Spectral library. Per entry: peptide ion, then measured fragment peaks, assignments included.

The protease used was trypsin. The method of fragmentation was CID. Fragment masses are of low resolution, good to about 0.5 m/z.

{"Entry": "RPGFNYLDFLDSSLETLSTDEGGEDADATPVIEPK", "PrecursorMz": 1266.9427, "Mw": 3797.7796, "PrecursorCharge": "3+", "mass": [682.43, 683.41, 783.51, 804.75, 848.47, 854.61, 855.54, 919.74, 963.37, 969.59, 970.49, 976.04, 976.81, 985.17, 986.35, 1028.72, 1029.55, 1040.67, 1183.70, 1338.84, 1339.70, 1340.81, 1341.81, 1342.61, 1380.65, 1397.80, 1398.63, 1399.70, 1416.46, 1473.40, 1474.15, 1491.13, 1508.93, 1509.78, 1527.71, 1528.81, 1532.66, 1541.28, 1550.63, 1551.42, 1559.57, 1560.45, 1601.83, 1625.89, 1626.85, 1640.20, 1642.80, 1644.00, 1657.95, 1705.71, 1714.12, 1714.92, 1715.53, 1744.97, 1755.00, 1769.76, 1778.58, 1779.51, 1813.78, 1830.90, 1831.91, 1832.92, 1970.32, 1971.26], "i": [978, 237, 342, 176, 121, 234, 128, 250, 277, 139, 123, 179, 374, 321, 168, 244, 152, 251, 170, 251, 153, 137, 376, 187, 259, 150, 551, 297, 321, 380, 135, 139, 384, 164, 151, 147, 129, 129, 661, 260, 999, 558, 156, 171, 240, 143, 285, 190, 129, 331, 595, 431, 237, 176, 231, 167, 473, 659, 162, 282, 152, 163, 156, 231], "assignment": ["y6", "y6+i", "y7", "", "b7", "y8", "y8+i", "", "b8", "y9", "", "b17-H2O^2", "", "b17^2", "", "b18^2", "", "y10", "", "b11", "b11+i", "", "y13", "y13+i", "", "a12", "y14", "y14+i", "", "b27^2", "", "", "b28^2", "", "y15", "y15+i", "y29^2", "", "", "", "b29^2", "", "", "b14", "", "", "y16", "y16+i", "", "", "b32^2", "", "", "y32^2", "b15", "", "b33^2", "", "", "y18", "y18+i", "", "", ""]}
Est. probability: 99%

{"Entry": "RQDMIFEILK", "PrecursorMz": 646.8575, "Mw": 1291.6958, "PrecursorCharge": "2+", "mass": [242.25, 243.21, 260.24, 277.16, 285.17, 373.38, 374.31, 383.22, 390.25, 396.30, 400.24, 401.19, 438.10, 446.71, 451.87, 460.82, 484.25, 502.30, 503.27, 514.19, 517.31, 564.82, 644.39, 704.47, 723.45, 742.69, 751.65, 759.54, 762.52, 763.48, 768.65, 773.38, 774.46, 787.48, 788.56, 789.45, 791.42, 792.39, 807.39, 832.76, 833.50, 870.52, 892.51, 893.52, 894.49, 903.42, 904.47, 920.44, 921.42, 1005.52, 1006.53, 1008.52, 1016.46, 1017.48, 1033.47, 1034.46, 1118.59, 1119.58, 1129.53, 1136.54, 1146.57, 1147.55, 1164.58, 1233.62], "i": [37, 21, 119, 62, 29, 98, 19, 30, 29, 38, 321, 37, 20, 42, 50, 96, 21, 59, 55, 34, 54, 34, 20, 31, 27, 20, 21, 18, 24, 32, 47, 24, 24, 19, 28, 28, 205, 60, 38, 30, 22, 39, 29, 194, 45, 66, 21, 999, 292, 66, 25, 36, 48, 20, 781, 288, 59, 35, 39, 38, 557, 194, 50, 18], "assignment": ["y2-H2O", "", "y2", "", "b2", "y3", "y3+i", "b3-NH3", "", "", "b3", "b3+i", "", "", "", "b7^2", "y4-H2O", "y4", "", "b4-NH3", "", "", "b5", "", "", "", "", "", "y6", "", "", "b6-H2O", "b6-NH3", "", "", "", "b6", "b6+i", "", "", "", "", "", "y7", "y7+i", "b7-NH3", "b7-NH3+i", "b7", "b7+i", "a8", "", "y8", "b8-NH3", "b8-NH3+i", "b8", "b8+i", "", "", "b9-NH3", "y9", "b9", "b9+i", "", ""]}
Est. probability: 99%

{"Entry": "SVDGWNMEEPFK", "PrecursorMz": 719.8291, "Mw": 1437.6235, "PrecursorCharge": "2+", "mass": [221.15, 283.23, 340.22, 391.27, 432.28, 436.26, 442.28, 453.31, 502.29, 517.28, 519.30, 520.30, 522.70, 527.22, 545.28, 553.09, 567.00, 567.83, 570.26, 571.24, 577.98, 583.23, 586.54, 587.34, 588.33, 590.33, 591.33, 595.49, 596.34, 626.90, 631.28, 737.41, 738.39, 772.48, 780.37, 803.49, 830.28, 849.64, 850.51, 851.51, 852.51, 894.43, 895.43, 901.46, 902.40, 908.56, 919.43, 944.10, 965.67, 978.54, 979.52, 1030.42, 1031.38, 1035.54, 1048.37, 1080.47, 1132.60, 1133.59, 1137.50, 1189.61, 1190.65, 1252.56, 1253.52, 1292.54], "i": [37, 26, 40, 116, 36, 40, 26, 47, 39, 33, 96, 92, 26, 38, 25, 50, 483, 50, 36, 38, 90, 30, 82, 43, 33, 150, 54, 999, 77, 96, 45, 331, 155, 25, 100, 31, 36, 27, 273, 157, 33, 223, 65, 28, 42, 289, 32, 137, 40, 47, 26, 34, 24, 47, 46, 34, 81, 51, 58, 144, 103, 135, 70, 35], "assignment": ["", "", "", "y3", "", "", "", "", "y4-H2O", "a5", "", "y4", "", "b5-H2O", "b5", "", "", "", "", "", "", "", "", "", "", "", "", "", "", "y10^2", "", "", "", "", "y6", "", "", "", "", "", "", "y7", "y7+i", "b8-H2O", "b8-NH3", "", "b8", "", "", "", "", "b9-H2O", "", "", "b9", "y8", "", "", "y9", "", "", "y10", "y10+i", "b11"]}
Est. probability: 90%

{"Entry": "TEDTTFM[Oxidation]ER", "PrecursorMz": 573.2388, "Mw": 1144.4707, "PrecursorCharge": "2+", "mass": [203.11, 231.10, 235.06, 288.29, 292.15, 304.22, 328.21, 333.27, 346.19, 348.19, 376.24, 407.92, 429.26, 440.27, 446.30, 447.25, 448.28, 449.28, 451.25, 480.21, 481.29, 483.27, 485.56, 486.26, 489.53, 492.38, 493.34, 494.35, 495.38, 598.23, 599.23, 631.35, 632.30, 635.24, 683.62, 695.22, 699.29, 700.28, 703.24, 704.02, 712.46, 713.41, 714.23, 758.61, 767.81, 768.51, 798.36, 799.37, 800.36, 801.31, 814.44, 815.48, 816.40, 838.37, 839.42, 856.46, 879.40, 897.36, 898.35, 911.44, 912.50, 915.38, 916.34, 950.35], "i": [83, 142, 36, 79, 62, 47, 42, 52, 82, 66, 46, 69, 38, 63, 32, 76, 40, 54, 66, 42, 44, 46, 59, 45, 31, 34, 31, 71, 82, 326, 52, 50, 43, 152, 32, 32, 252, 63, 82, 56, 999, 103, 32, 39, 68, 35, 152, 42, 180, 43, 46, 43, 42, 60, 34, 49, 49, 137, 42, 157, 40, 664, 163, 34], "assignment": ["a2", "b2", "", "", "", "y2", "b3-H2O", "", "b3", "", "", "", "b4-H2O", "", "", "b4", "", "", "y3", "", "", "", "", "", "", "", "", "", "", "y4", "y4+i", "", "", "", "", "b6", "y5", "y5+i", "", "", "", "", "", "", "", "", "", "", "y6", "y6+i", "", "", "", "", "", "", "", "y7-H2O", "", "", "", "y7", "y7+i", ""]}
Est. probability: 90%

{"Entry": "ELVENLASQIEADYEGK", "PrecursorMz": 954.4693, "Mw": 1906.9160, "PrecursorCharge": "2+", "mass": [496.28, 532.32, 568.28, 570.34, 585.32, 611.30, 612.30, 645.42, 680.38, 681.42, 682.36, 683.43, 698.38, 716.45, 733.36, 751.34, 752.40, 769.41, 793.37, 807.39, 811.36, 812.42, 829.48, 984.49, 991.41, 1029.54, 1035.56, 1052.48, 1053.50, 1062.43, 1063.55, 1079.60, 1080.56, 1097.58, 1098.64, 1139.57, 1140.57, 1141.67, 1176.68, 1177.68, 1192.71, 1193.58, 1194.57, 1210.54, 1211.59, 1212.57, 1226.73, 1227.80, 1297.77, 1323.69, 1324.74, 1339.73, 1340.70, 1412.68, 1413.70, 1437.75, 1438.80, 1538.98, 1566.86, 1567.89, 1575.84, 1704.85, 1705.94, 1706.96], "i": [182, 87, 84, 70, 66, 252, 80, 170, 368, 257, 415, 148, 149, 398, 72, 118, 245, 145, 76, 69, 671, 210, 146, 111, 97, 149, 101, 238, 149, 142, 75, 114, 180, 197, 124, 999, 574, 134, 255, 114, 77, 217, 112, 932, 478, 134, 121, 65, 106, 140, 67, 193, 97, 88, 124, 197, 111, 63, 85, 89, 76, 123, 68, 70], "assignment": ["y4", "", "b5-NH3", "y10^2", "b5", "y5", "y5+i", "", "b6-H2O", "", "y6", "y6+i", "b6", "", "", "b7-H2O", "b7-NH3", "b7", "y7-H2O", "", "y7", "y7+i", "", "b9", "", "", "y9-NH3", "y9", "y9+i", "", "", "b10-H2O", "b10-NH3", "b10", "b10+i", "y10", "y10+i", "", "", "", "y11-H2O", "y11-NH3", "y11-NH3+i", "y11", "y11+i", "", "b11", "b11+i", "b12", "y12", "y12+i", "", "", "b13", "", "y13", "y13+i", "", "y14", "y14+i", "b14", "b15", "b15+i", ""]}
Est. probability: 99%

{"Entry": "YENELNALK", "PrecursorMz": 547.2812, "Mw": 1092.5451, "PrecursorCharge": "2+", "mass": [202.03, 226.20, 244.20, 257.19, 260.22, 265.17, 266.18, 272.24, 273.21, 274.22, 277.19, 285.20, 293.18, 294.16, 331.31, 396.27, 399.57, 407.27, 417.61, 455.13, 456.08, 464.41, 465.47, 558.34, 559.35, 599.25, 600.34, 621.28, 632.32, 649.30, 654.31, 678.42, 679.48, 687.41, 688.41, 699.46, 763.24, 783.50, 784.46, 785.52, 798.47, 799.51, 801.42, 802.42, 803.38, 807.46, 808.52, 809.54, 817.33, 819.43, 820.40, 821.37, 834.43, 912.53, 913.45, 927.54, 928.52, 930.50, 931.47, 941.42, 947.46, 954.49, 955.48, 956.55], "i": [82, 18, 21, 23, 36, 239, 21, 172, 79, 22, 22, 51, 227, 31, 38, 26, 20, 40, 26, 20, 28, 69, 26, 183, 48, 22, 35, 17, 18, 30, 37, 43, 27, 148, 31, 22, 30, 27, 80, 26, 57, 24, 999, 301, 23, 108, 56, 19, 28, 62, 160, 86, 24, 26, 36, 32, 16, 125, 44, 45, 25, 64, 45, 20], "assignment": ["", "", "", "", "y2", "a2", "", "", "", "", "", "", "b2", "", "y3", "", "", "b3", "", "", "", "", "", "y5", "y5+i", "", "", "", "b5-NH3", "b5", "", "", "", "y6", "y6+i", "", "b6", "y7-H2O", "y7-NH3", "y7-NH3+i", "", "", "y7", "y7+i", "", "", "", "", "b7-NH3", "", "", "", "b7", "y8-H2O", "y8-NH3", "", "", "y8", "y8+i", "", "b8", "", "", ""]}
Est. probability: 99%